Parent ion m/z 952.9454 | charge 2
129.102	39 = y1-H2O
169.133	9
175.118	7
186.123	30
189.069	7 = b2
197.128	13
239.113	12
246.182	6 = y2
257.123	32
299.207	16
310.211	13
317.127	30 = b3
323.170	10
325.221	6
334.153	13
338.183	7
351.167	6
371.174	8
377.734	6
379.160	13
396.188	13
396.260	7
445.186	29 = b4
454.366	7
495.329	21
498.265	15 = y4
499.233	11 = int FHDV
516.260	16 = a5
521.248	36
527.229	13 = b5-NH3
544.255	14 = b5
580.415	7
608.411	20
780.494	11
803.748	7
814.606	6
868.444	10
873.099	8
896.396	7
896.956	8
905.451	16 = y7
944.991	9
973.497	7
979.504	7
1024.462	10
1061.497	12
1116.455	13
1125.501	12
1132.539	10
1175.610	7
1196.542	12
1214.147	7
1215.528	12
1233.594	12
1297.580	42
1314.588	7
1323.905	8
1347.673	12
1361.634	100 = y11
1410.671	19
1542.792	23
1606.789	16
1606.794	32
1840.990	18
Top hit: GMQQVPEETPYFHDVK (confidence 90%)
Molecular formula: C85H125N21O27S
Monoisotopic mass: 1903.8774 Da
Mass error: -0.6 ppm
Matched intensity: 30%
Backbone bonds with an ion: 7 of 15
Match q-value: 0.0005
Order not fixed by the main ion series: G1-M2, P6-T9, P10-F12, H13-D14, V15-K16
Apparently also in the isolation window: LGKPVITATQM(+15.99)LDSMQR, 2+, precursor 953.00. Ions: y1 175.118, b3 299.207, b4 396.260, b5 495.329, y4 521.248, b6 608.411, b8 780.494, y7 896.396, y9 1125.501, y10 1196.542, y11 1297.580, y12 1410.671, y14 1606.789

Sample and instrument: Sample organism: Staphylococcus aureus. The study asks how host-mediated stress (acidic pH, neutrophils, murine abscesses) and antibiotic treatment promote antibiotic-tolerant persisters in Staphylococcus aureus. Proteomics of insoluble protein fractions was used to link protein aggregation with dormancy and regrowth. Conditions of this sample: extract: insoluble protein fraction, trypsin digest. enzyme=trypsin. The spectra were recorded on Q Exactive.